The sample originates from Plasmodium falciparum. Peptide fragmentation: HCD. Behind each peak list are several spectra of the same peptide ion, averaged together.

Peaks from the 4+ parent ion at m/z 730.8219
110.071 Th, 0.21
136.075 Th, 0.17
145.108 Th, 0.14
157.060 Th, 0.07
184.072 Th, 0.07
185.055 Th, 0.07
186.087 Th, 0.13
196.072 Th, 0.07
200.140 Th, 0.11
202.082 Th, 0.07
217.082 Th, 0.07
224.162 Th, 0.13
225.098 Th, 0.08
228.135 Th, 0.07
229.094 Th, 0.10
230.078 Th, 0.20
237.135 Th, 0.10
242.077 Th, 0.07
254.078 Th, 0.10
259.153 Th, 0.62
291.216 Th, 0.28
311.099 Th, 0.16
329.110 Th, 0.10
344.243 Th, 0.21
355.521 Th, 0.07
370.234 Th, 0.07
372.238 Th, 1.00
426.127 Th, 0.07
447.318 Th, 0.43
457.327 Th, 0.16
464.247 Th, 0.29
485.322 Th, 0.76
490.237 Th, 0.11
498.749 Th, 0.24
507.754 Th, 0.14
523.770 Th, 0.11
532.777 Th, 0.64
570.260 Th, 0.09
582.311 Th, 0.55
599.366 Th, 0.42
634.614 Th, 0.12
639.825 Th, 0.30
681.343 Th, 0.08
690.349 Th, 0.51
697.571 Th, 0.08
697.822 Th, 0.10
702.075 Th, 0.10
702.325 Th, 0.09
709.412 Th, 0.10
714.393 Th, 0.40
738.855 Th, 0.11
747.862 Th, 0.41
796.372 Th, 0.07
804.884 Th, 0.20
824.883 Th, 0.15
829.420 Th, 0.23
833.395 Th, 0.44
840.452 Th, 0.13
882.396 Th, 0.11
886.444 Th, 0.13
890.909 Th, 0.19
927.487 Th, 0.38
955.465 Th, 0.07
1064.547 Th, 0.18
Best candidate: (+144.10)-NILNDDGS(+79.97)SDGNDTDVHSMFDRK(+144.10)
Confidence: 50%
Also possible: (+144.10)-NILNDDGSS(+79.97)DGNDTDVHSMFDRK(+144.10), probability 45%
Same sequence; the site is what is uncertain.
Labelled peaks, assuming the first:
* 110.071 = imm H
* 145.108 = intact tag
* 200.140 = internal-LN-CO
* 202.082 = internal-ND-CO
* 217.082 = internal-DT
* 224.162 = y2++
* 225.098 = internal-HS
* 228.135 = internal-LN
* 230.078 = internal-ND
* 237.135 = internal-VH
* 259.153 = b1+
* 291.216 = y1+
* 344.243 = a2+
* 355.521 = y7+++
* 372.238 = b2+
* 447.318 = y2+
* 457.327 = a3+
* 464.247 = y6++
* 485.322 = b3+
* 523.770 = y7-H2O++
* 532.777 = y7++
* 582.311 = y8++
* 599.366 = b4+
* 639.825 = y9++
* 681.343 = y10-H2O++
* 690.349 = y10++
* 709.412 = y4+
* 714.393 = b5+
* 738.855 = y11-H2O++
* 747.862 = y11++
* 796.372 = y12-NH3++
* 804.884 = y12++
* 824.883 = y13-NH3++
* 829.420 = b6+
* 833.395 = y13++
* 840.452 = y5+
* 882.396 = y14-NH3++
* 886.444 = b7+
* 890.909 = y14++
* 927.487 = y6+
* 955.465 = b8-H3PO4+
* 1064.547 = y7+